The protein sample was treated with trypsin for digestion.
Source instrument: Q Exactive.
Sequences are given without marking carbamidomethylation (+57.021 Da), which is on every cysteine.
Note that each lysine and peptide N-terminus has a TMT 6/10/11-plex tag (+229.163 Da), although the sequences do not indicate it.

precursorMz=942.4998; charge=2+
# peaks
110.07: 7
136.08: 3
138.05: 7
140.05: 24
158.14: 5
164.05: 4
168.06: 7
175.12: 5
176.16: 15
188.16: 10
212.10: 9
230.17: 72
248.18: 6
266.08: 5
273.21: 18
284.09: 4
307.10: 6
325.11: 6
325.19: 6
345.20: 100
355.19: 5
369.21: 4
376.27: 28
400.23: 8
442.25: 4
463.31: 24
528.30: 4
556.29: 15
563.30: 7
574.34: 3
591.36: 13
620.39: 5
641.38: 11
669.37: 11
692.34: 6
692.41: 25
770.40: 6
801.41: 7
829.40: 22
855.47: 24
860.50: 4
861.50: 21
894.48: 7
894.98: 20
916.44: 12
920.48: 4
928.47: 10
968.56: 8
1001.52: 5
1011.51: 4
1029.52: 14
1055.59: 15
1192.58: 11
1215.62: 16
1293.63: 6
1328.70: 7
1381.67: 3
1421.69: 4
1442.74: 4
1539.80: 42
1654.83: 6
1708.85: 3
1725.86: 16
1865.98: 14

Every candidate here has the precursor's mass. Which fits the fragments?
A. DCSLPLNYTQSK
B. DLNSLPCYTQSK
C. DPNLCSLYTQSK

Final answer: C, DPNLCSLYTQSK. Number of matched b and y ions: 12 for A, 12 for B and 23 for C.

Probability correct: 99%
Peak annotations: imm Y = 136.08, internal PN = 212.10, whole tag = 230.17, internal PNL = 325.19, b1 = 345.20, y1 = 376.27, b2 = 442.25, y2 = 463.31, y7^2 = 528.30, b3 = 556.29, y3-17 = 574.34, y3 = 591.36, a4 = 641.38, b4 = 669.37, y4 = 692.41, y11^2 = 770.40, a5 = 801.41, b5 = 829.40, y5 = 855.47, b6 = 916.44, y6 = 968.56, a7 = 1001.52, b7-18 = 1011.51, b7 = 1029.52, y7 = 1055.59, b8 = 1192.58, y8 = 1215.62, b9 = 1293.63, y9 = 1328.70, b10 = 1421.69, y10 = 1442.74, y11 = 1539.80